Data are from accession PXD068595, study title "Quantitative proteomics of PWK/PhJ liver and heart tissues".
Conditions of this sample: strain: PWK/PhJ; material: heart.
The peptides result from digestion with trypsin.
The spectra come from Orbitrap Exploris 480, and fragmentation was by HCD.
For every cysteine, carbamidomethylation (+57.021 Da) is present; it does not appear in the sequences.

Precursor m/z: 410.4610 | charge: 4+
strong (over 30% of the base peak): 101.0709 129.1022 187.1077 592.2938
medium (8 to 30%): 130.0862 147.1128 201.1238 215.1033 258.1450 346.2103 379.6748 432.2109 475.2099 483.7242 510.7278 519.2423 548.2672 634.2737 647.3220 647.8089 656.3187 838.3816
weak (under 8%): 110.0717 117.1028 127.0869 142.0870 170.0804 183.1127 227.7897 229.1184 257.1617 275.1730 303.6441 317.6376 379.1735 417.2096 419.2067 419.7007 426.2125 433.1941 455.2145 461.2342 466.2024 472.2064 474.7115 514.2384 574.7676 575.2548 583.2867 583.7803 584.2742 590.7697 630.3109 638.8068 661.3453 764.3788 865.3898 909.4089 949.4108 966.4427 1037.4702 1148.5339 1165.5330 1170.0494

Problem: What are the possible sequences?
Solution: IDVQGGRDHLSDAQK
P(correct): 99%

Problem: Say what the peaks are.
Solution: 101.0709 (immonium Q); 110.0717 (immonium H); 129.1022 (y1-H2O); 130.0862 (y1-NH3); 147.1128 (y1); 201.1238 (a2); 229.1184 (b2); 257.1617 (y2-H2O); 258.1450 (y2-NH3); 275.1730 (y2); 346.2103 (y3); 461.2342 (y4); 548.2672 (y5); 583.2867 (y11-H2O++); 583.7803 (y11-NH3++); 592.2938 (y11++); 638.8068 (b12-NH3++); 647.3220 (b12++); 647.8089 (y12-NH3++); 656.3187 (y12++); 661.3453 (y6)

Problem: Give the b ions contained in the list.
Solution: b2 and b12.